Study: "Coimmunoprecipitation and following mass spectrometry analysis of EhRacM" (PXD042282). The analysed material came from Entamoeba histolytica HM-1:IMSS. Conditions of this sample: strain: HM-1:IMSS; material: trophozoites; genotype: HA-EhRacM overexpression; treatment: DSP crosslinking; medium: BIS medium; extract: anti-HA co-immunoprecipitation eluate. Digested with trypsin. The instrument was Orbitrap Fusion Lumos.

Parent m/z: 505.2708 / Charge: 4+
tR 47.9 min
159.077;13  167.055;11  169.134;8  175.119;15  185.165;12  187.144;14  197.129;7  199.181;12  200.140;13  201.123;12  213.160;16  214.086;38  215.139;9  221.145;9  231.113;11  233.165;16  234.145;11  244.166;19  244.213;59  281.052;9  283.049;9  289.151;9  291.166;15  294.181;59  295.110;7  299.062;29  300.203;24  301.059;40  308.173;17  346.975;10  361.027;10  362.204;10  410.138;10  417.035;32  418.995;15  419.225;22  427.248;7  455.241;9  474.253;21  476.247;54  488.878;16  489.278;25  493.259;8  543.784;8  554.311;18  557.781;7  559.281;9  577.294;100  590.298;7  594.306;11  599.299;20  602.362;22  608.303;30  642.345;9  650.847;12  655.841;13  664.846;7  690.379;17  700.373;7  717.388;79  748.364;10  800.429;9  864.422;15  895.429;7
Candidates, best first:
1. IGHFVSTKDETIITGGAGSK: 99%
PTMs: none; Calculated mass: 2017.0480 Da; Intensity explained: 33%; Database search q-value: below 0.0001; From protein: Chaperonin 1 60 kDa (EHI_178570, A0A8U0WP12); Organism: Entamoeba histolytica; Order taken from the database: I1-H3, S6-D9, S19-K20
Marked peaks:
- y2, 234.145
- y3, 291.166
- y4, 362.204
- y5, 419.225
- y6, 476.247
- y7, 577.294
- y7++, 289.151
- y8, 690.379
- b3, 308.173
- b4, 455.241
- b5, 554.311
- b9++, 493.259
- b10++, 557.781
- b11++, 608.303
- b12++, 664.846
- b15++, 800.429
- y7-H2O, 559.281
- b11-H2O++, 599.299
- b12-H2O++, 655.841
- a4, 427.248
Probably mixed in: FM(+15.99)DLSINR, charge 2, m/z 506.25; its peaks: y1 175.119, b2 295.110, b3 410.138, y4 489.278, y5 602.362, y6 717.388, y7 864.422